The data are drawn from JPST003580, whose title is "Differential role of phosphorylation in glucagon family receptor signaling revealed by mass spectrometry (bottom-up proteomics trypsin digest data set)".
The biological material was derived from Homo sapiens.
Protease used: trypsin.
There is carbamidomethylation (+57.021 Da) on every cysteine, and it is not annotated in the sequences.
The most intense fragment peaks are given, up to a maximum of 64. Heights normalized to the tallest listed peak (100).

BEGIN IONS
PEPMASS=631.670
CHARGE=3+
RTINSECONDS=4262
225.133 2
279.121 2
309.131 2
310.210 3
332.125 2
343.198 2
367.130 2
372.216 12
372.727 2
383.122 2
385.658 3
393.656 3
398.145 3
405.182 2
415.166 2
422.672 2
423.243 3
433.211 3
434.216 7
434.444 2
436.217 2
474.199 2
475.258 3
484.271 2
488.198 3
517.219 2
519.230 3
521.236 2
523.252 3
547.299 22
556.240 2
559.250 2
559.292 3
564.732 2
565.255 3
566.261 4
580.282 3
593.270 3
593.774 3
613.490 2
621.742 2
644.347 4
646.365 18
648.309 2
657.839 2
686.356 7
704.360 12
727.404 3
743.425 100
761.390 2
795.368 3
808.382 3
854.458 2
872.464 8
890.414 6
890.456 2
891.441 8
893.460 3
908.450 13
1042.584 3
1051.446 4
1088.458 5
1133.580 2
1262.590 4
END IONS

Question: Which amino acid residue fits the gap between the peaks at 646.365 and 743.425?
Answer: Observed 97.060, residue mass 97.053, matched to proline (P).

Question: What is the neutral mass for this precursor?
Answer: Evaluating 3 × (m/z − 1.00728) gives 1891.988 Da.

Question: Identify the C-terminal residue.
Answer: Arginine, written R.

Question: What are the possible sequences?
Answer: QTIVFDFGLEPVLMQR
Reliability: secure

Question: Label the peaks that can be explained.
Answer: 743.43 y6+, 547.30 y4+, 646.37 y5+, 908.45 b8+, 704.36 b6+, 372.22 y6++, 872.46 y7+, 891.44 b8-NH3+, 686.36 b6-H2O+, 434.22 y3+, 310.21 int PVL, 475.26 int IVFD, 1042.58 y9+, 890.46 b8-H2O+, 343.20 b3+, 484.27 y8-H2O++, 854.46 y7-H2O+

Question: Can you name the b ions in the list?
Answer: b3, b6 and b8.